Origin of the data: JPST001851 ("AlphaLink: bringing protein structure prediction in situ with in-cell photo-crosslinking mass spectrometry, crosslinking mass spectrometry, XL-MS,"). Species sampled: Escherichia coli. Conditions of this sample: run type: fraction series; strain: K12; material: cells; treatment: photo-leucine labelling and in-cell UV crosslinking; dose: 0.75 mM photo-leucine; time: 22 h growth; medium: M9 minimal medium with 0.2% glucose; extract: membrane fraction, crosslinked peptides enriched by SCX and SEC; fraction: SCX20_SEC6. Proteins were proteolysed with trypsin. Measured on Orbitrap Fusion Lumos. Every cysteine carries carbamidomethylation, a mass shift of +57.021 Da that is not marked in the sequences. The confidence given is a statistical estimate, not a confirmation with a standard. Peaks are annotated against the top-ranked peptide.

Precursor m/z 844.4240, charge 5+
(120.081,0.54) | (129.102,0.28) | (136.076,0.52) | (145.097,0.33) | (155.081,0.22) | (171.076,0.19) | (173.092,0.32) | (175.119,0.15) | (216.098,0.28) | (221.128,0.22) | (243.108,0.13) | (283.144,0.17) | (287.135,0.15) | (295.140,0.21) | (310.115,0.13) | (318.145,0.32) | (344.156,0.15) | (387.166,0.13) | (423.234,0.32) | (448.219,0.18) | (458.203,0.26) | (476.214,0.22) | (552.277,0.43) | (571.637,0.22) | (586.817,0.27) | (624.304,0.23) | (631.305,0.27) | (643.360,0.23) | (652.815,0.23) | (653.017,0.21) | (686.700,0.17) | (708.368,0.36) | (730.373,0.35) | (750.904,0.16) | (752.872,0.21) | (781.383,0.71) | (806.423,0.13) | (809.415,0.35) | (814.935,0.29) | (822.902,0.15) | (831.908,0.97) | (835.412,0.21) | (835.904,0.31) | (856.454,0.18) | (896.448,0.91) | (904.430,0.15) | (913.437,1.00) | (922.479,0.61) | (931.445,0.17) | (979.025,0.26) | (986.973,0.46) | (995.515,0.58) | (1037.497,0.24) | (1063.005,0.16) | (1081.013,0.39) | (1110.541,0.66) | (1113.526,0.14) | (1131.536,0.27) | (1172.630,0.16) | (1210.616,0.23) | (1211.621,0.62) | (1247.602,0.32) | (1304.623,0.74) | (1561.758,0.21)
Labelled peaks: 120.081 [imm(F)] | 136.076 [imm(Y)] | 145.097 [a2] | 155.081 [b2-H2O] | 173.092 [b2] | 175.119 [y1] | 216.098 [internal-NT] | 243.108 [internal-NQ] | 287.135 [b3] | 310.115 [internal-GHD] | 344.156 [internal-TNQ] | 423.234 [y3] | 458.203 [internal-NQTN] | 552.277 [y4] | 586.817 [b11 2+] | 624.304 [y11 2+] | 631.305 [b6] | 643.360 [b12 2+] | 652.815 [y12 2+] | 653.017 [b18 3+] | 686.700 [b19 3+] | 708.368 [y6] | 730.373 [b7] | 750.904 [b14 2+] | 752.872 [y14 2+] | 781.383 [y15 2+] | 806.423 [b15-NH3 2+] | 809.415 [y7] | 814.935 [b15 2+] | 822.902 [y16-H2O 2+] | 831.908 [y16 2+] | 856.454 [b16-H2O 2+] | 896.448 [y8] | 904.430 [y17-H2O 2+] | 913.437 [y17 2+] | 922.479 [b17 2+] | 931.445 [b9] | 979.025 [b18 2+] | 986.973 [y18 2+] | 995.515 [y9] | 1037.497 [y19 2+] | 1081.013 [y20 2+] | 1110.541 [y10] | 1131.536 [y21 2+] | 1172.630 [b11] | 1247.602 [y11] | 1304.623 [y12] | 1561.758 [y15]
Match: TANTKDVSNKILTNQTNLTSTFYTGSIGHDVSTGVEFTR, 99%
Mods: none
Calculated monoisotopic mass: 4217.0877 Da
Precursor error: -1.0 ppm
Intensity explained: 81%
Backbone bonds with an ion: 28 of 38
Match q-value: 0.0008
Taxon: Escherichia coli